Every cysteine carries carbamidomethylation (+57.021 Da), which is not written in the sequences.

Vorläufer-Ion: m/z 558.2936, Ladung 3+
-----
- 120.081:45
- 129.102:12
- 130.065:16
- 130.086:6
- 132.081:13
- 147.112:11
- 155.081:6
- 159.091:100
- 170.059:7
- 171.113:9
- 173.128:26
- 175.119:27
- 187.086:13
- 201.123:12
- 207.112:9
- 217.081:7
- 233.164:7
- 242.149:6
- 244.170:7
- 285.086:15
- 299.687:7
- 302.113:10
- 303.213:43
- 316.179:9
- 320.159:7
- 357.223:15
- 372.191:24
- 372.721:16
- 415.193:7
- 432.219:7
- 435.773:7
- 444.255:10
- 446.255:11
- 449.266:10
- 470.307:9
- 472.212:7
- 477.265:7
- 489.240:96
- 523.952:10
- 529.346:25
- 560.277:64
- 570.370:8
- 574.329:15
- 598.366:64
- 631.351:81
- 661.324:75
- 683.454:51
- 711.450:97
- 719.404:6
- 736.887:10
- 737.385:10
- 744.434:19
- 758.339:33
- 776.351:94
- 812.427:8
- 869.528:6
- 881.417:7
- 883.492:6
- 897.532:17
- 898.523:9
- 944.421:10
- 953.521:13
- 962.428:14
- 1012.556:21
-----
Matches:
1) TVRLQLWDTAGQER, probability 99%
Modified residues: none
Elemental formula: C72H117N23O23
Monoisotopic mass: 1671.8693 Da
Cleavages seen: 11 of 13
Precursor neutral mass: 1671.859 Da
Peaks accounted for: [(159.09, "immonium W"), (173.13, "a2"), (175.12, "y1"), (201.12, "b2"), (217.08, "internal-DT"), (242.15, "internal-LQ"), (299.69, "b5 2+"), (302.11, "internal-WD"), (357.22, "b3"), (415.19, "y3-NH3"), (432.22, "y3"), (449.27, "b7 2+"), (470.31, "b4"), (472.21, "y4-NH3"), (489.24, "y4"), (560.28, "y5"), (570.37, "a5"), (598.37, "b5"), (661.32, "y6"), (683.45, "a6"), (711.45, "b6"), (736.89, "y12 2+"), (737.39, "y12 2+ isotope"), (758.34, "y7-H2O"), (776.35, "y7"), (869.53, "a7"), (897.53, "b7"), (944.42, "y8-H2O"), (962.43, "y8"), (1012.56, "b8")]

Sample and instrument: The origin of the sample is Homo sapiens. Protease for the digest: trypsin. Fragmented using HCD.